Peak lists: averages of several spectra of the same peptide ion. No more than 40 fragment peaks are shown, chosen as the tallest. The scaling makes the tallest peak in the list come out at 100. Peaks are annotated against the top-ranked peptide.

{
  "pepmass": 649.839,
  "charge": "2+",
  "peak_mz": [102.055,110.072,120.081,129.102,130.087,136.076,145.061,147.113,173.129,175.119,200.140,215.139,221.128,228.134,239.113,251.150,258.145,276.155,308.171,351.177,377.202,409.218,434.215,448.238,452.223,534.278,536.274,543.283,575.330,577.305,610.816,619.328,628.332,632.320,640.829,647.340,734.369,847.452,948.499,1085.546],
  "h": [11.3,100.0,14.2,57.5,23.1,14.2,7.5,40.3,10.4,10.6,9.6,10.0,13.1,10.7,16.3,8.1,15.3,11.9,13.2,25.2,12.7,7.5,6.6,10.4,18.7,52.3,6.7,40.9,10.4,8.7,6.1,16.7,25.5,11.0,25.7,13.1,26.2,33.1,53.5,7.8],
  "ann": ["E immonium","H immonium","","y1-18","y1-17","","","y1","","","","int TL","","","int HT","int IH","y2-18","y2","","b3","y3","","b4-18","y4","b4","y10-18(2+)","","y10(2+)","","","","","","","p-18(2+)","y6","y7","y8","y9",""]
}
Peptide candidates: {"(carb)-GIHTLSAQATEK": "99%"}
Modified residues: carbamylation on the N-terminus; Chemical formula: C54H91N17O20; Share of listed intensity explained: 75%; From protein: Cysteine desulfurase (sufS, P77444); Residues whose order the peaks leave open: G1-I2, A7-Q8

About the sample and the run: The sample was taken from Escherichia coli. For these spectra the fragmentation method was HCD.